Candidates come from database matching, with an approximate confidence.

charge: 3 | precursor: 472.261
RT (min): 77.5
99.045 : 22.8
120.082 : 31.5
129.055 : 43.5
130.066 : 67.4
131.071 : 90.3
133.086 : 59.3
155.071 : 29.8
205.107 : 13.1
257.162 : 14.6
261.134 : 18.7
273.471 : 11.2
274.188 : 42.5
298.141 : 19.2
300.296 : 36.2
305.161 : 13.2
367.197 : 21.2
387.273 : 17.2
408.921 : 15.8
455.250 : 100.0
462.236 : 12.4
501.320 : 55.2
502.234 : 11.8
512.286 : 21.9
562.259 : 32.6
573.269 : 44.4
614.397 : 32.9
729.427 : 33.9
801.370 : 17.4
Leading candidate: APEFQIDLNIVR (confidence 99%)
Formula: C64H103N17O19
Calculated monoisotopic mass: 1413.7616 Da
Matched intensity: 33%
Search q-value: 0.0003
Protein match: GTP-binding nuclear protein Ran (P38545)
Location: 182-193
Measured neutral mass: 1413.761 Da
Stretches of unproven order: A1-E3, F4-Q5, V11-R12
Identified fragments: 501.320 y4 | 573.269 b5 | 274.188 y2 | 729.427 y6 | 614.397 y5 | 120.082 immonium F | 298.141 b3 | 387.273 y3 | 257.162 y2-NH3 | 502.234 internal-PEFQ

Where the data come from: In terms of species, the sample is from Plasmodium falciparum 3D7. The sample: strain: 3D7. Enzyme: trypsin. Fragmentation: HCD; instrument: Q Exactive HF-X.